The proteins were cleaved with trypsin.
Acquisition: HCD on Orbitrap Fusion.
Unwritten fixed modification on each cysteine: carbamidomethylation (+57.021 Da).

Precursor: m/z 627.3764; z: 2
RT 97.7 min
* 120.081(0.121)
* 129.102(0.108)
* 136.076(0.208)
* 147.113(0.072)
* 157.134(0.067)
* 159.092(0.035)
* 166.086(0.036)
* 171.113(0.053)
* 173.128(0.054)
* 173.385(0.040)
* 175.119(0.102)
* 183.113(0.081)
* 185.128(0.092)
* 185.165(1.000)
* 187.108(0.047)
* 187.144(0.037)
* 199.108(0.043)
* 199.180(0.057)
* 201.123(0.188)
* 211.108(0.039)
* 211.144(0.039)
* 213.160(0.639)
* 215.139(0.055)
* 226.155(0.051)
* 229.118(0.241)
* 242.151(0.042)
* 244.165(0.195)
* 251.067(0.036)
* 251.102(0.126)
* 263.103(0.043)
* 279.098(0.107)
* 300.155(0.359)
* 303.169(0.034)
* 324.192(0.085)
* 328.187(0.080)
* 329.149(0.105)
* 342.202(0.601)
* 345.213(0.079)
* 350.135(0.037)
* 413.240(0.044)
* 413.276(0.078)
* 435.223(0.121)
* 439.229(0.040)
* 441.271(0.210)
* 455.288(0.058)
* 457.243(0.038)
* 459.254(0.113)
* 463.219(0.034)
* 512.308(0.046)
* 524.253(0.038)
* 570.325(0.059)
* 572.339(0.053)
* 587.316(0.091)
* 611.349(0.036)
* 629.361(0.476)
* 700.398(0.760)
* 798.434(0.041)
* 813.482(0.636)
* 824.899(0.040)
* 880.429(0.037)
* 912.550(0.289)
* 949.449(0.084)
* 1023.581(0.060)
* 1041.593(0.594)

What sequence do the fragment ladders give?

The neutral mass is 1252.738 Da for the 2+ precursor at m/z 627.3764.

y series from the C-terminal end, starting value H2O + H+ (19.018):
y1 147.113: +128.095 = K
y2 244.165: +97.052 = P
y3 345.213: +101.048 = T
y4 459.254: +114.041 = N
y5 572.339: +113.085 = L/I
y6 629.361: +57.022 = G
y7 700.398: +71.037 = A
y8 813.482: +113.084 = L/I
y9 912.550: +99.068 = V
y10 1041.593: +129.043 = E
Beyond the last y ion, up to the whole peptide (MH+): 212.15 = a gap consistent with L/I + V

The b series goes from the N-terminus, and its starting value is a proton (1.007):
b2 213.160: +212.153 = a gap consistent with L/I + V
b3 342.202: +129.042 = E
b4 441.271: +99.069 = V

Result: <212.153>EVLAGLNTPK, incomplete where a mass is shown. Leu and Ile weigh the same, so both are written L.

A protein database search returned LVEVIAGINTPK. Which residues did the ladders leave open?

The gap of 212.153 is LV, calculated 212.152.
The peptide's calculated mass is 1252.739 Da.

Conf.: confident
Labelled peaks: y1-H2O = 129.102 | y1 = 147.113 | IA-CO internal = 157.134 | GI internal = 171.113 | IA internal = 185.128 | a2 = 185.165 | TP internal = 199.108 | VE-CO internal = 201.123 | VE-H2O internal = 211.108 | b2 = 213.160 | y2-H2O = 226.155 | VE internal = 229.118 | IAG internal = 242.151 | y2 = 244.165 | b3-H2O = 324.192 | y3-NH3 = 328.187 | b3 = 342.202 | y3 = 345.213 | EVIA internal = 413.240 | a4 = 413.276 | b4 = 441.271 | y4 = 459.254 | y5 = 572.339 | y6-H2O = 611.349 | y6 = 629.361 | y7 = 700.398 | y8 = 813.482 | y9 = 912.550 | y10-H2O = 1023.581 | y10 = 1041.593